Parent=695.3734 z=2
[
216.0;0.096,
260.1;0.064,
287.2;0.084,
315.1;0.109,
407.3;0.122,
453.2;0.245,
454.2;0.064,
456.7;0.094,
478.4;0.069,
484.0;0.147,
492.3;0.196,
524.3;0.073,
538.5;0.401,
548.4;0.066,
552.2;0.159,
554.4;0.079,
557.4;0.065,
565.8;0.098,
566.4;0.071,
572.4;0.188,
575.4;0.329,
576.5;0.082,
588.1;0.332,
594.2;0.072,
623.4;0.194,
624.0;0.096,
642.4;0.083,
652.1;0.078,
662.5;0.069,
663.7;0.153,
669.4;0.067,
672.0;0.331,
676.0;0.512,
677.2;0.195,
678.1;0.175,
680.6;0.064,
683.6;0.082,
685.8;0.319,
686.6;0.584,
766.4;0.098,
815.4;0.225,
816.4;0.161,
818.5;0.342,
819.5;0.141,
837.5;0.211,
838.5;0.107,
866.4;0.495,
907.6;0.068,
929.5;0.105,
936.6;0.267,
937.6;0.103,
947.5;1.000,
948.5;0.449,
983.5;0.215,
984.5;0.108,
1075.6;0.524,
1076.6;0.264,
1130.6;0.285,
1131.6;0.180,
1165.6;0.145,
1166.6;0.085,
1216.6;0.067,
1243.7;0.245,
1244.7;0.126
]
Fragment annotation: 407.3 is y3 | 478.4 is y4 | 575.4 is y5 | 818.5 is y7 | 947.5 is y8 | 1075.6 is y9 | 538.5 is y9²⁺ | 588.1 is y10²⁺ | 623.4 is y11²⁺ | 652.1 is y12²⁺ | 216.0 is b3 | 315.1 is b4 | 572.4 is b6 | 815.4 is b8 | 983.5 is b10 | 492.3 is b10²⁺ | 1130.6 is b11 | 1243.7 is b12 | 557.4 is y5-H2O | 929.5 is y8-H2O | 554.4 is b6-H2O | 287.2 is a4 | 686.6 is prec-H2O²⁺ | 576.5 is y5 13C | 819.5 is y7 13C | 948.5 is y8 13C | 984.5 is b10 13C | 1076.6 is y9 13C | 1131.6 is b11 13C | 1244.7 is b12 13C
Possible peptides: {"SGAVKEENPAFIK": "99%"}
Modifications: none
Calculated monoisotopic mass: 1388.7300 Da
Mass error: +1.6 ppm
Explained intensity: 59%
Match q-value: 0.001
Neutral mass: 1388.732 Da

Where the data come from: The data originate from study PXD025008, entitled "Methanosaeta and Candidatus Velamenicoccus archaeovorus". Sample conditions: run type: fraction series; organism: Methanosaeta and Candidatus Velamenicoccus archaeovorus (enrichment culture); material: cells; medium: methanogenic medium with limonene as carbon source; fraction: gel slice 10. Digestion of the proteins employed trypsin. The spectra come from LTQ Orbitrap Velos, and fragmentation was by CID. MS2 resolution: low (0.5 m/z tolerance).